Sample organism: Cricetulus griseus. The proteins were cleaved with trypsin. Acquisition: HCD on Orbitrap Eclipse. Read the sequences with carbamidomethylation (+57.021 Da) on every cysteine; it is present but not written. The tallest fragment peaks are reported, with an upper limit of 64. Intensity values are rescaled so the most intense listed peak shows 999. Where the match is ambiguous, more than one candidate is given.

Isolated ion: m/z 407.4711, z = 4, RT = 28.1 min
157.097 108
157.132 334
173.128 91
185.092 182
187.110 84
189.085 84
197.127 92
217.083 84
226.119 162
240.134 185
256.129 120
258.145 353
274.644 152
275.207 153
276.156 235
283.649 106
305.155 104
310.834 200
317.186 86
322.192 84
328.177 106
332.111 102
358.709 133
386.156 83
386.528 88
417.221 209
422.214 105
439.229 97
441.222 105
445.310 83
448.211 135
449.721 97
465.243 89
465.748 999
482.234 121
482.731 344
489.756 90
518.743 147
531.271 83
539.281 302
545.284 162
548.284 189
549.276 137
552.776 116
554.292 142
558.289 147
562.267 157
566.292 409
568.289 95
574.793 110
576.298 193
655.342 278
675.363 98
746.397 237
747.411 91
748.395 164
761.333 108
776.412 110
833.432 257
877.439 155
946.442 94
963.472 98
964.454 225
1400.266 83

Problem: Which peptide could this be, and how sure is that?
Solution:
#1 EKPQTLPSAVKGDEK (99%)

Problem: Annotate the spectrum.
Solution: 465.748 (y9²⁺), 566.292 (b5-H2O), 258.145 (b2), 833.432 (y8), 746.397 (y7), 276.156 (y2), 417.221 (y8²⁺), 310.834 (y9³⁺), 576.298 (y5), 240.134 (b2-H2O), 558.289 (y5-H2O), 256.129 (int. PSA), 283.649 (b5-H2O²⁺), 675.363 (y6), 465.243 (b4-H2O)

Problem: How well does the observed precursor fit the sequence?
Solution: The theoretical m/z is 407.4729, which gives an error of -4.4 ppm.

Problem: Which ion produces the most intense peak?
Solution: Ion: y9²⁺. m/z: 465.748. Corresponds to the last 9 residues (PSAVKGDEK), charge 2+.

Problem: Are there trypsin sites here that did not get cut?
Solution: The missed-cleavage count is 1, with no cut after K11.

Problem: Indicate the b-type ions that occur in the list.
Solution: b2.